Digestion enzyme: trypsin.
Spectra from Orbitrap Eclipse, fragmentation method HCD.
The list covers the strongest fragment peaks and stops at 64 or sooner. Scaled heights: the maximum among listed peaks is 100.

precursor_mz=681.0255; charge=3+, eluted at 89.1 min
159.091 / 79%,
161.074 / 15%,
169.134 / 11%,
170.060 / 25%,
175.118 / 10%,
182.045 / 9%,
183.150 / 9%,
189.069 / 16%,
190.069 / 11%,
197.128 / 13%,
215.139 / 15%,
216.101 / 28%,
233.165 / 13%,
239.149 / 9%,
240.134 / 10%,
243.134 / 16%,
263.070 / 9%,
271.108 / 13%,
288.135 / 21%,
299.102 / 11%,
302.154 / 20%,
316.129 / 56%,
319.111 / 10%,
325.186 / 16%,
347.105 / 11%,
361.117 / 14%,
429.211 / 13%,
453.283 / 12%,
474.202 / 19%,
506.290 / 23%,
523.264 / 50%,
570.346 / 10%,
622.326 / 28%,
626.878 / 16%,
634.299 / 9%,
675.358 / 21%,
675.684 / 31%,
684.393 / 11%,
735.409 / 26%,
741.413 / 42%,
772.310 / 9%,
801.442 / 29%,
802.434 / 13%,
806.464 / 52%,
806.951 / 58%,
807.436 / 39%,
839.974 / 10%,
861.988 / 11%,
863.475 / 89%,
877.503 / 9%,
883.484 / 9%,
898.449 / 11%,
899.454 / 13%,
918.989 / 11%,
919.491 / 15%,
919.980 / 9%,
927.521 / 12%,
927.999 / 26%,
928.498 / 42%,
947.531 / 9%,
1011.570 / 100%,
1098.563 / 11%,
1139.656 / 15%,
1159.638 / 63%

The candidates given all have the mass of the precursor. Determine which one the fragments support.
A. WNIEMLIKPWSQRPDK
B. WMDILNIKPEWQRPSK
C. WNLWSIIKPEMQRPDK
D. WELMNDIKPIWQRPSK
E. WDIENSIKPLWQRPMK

D

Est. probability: 0.99
Annotated peaks: y6 = 801.442, y8 = 1011.570, y8++ = 506.290, y9 = 1139.656, y9++ = 570.346, y10++ = 626.878, y11++ = 684.393, y12++ = 741.413, y14++ = 863.475, y15++ = 927.999, b2 = 316.129, b3 = 429.211, y15-H2O++ = 918.989, y15-NH3++ = 919.491, a2 = 288.135, precursor-NH3+++ = 675.358, int(EL-CO) = 215.139, int(EL) = 243.134, int(MND) = 361.117, int(LMND) = 474.202, imm(W) = 159.091, y15++ iso1 = 928.498